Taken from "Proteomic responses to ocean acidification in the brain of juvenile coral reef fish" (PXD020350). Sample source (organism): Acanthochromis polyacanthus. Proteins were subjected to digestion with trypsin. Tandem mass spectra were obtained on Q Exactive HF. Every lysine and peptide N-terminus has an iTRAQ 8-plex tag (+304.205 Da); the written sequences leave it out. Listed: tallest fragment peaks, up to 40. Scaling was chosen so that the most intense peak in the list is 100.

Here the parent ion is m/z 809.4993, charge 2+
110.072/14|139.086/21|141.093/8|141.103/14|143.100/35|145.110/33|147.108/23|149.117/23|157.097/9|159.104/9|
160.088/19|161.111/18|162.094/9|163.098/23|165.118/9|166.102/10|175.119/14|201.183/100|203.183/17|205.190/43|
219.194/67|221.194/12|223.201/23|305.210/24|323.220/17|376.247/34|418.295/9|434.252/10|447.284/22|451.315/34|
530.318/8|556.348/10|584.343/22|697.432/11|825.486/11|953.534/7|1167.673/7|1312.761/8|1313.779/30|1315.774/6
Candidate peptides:
1) AAHLQQTIK (very strong, 99%)
Modifications: only the fixed ones
Cleavages seen: 7 of 8
Species: Acanthochromis polyacanthus
Residues the ladder does not order: T7-I8
Interpreted peaks: 451.315 = y(1)+, 376.247 = b(1)+, 447.284 = b(2)+, 584.343 = b(3)+, 697.432 = b(4)+, 825.486 = b(5)+, 953.534 = b(6)+, 1167.673 = b(8)+, 556.348 = a(3)+, 110.072 = immonium H, 305.210 = whole tag